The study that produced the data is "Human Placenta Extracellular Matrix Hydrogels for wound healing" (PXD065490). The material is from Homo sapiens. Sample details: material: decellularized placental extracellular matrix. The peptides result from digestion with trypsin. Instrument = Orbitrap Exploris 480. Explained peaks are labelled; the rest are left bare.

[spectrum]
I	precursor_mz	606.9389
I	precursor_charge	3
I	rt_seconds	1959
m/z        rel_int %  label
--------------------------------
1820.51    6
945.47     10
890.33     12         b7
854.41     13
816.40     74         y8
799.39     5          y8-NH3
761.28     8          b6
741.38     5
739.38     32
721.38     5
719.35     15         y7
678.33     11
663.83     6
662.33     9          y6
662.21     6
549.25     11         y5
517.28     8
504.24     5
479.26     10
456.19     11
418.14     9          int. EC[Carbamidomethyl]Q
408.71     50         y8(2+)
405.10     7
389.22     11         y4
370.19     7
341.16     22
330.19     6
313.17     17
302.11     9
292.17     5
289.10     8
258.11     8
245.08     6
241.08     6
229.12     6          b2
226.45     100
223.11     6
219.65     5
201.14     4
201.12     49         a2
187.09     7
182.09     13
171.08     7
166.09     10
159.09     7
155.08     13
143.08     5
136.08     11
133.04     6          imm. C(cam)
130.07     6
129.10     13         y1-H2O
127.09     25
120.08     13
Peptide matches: {"DIDEC[Carbamidomethyl]QELPGLC[Carbamidomethyl]QGGK": "99%"}
PTMs: carbamidomethylation on C5 and carbamidomethylation on C12
Formula: C73H119N21O29S2
Precursor error: +1.4 ppm
Bond coverage: 8 of 15
Residues the ladder does not order: D1-I2, D3-Q6, Q13-K16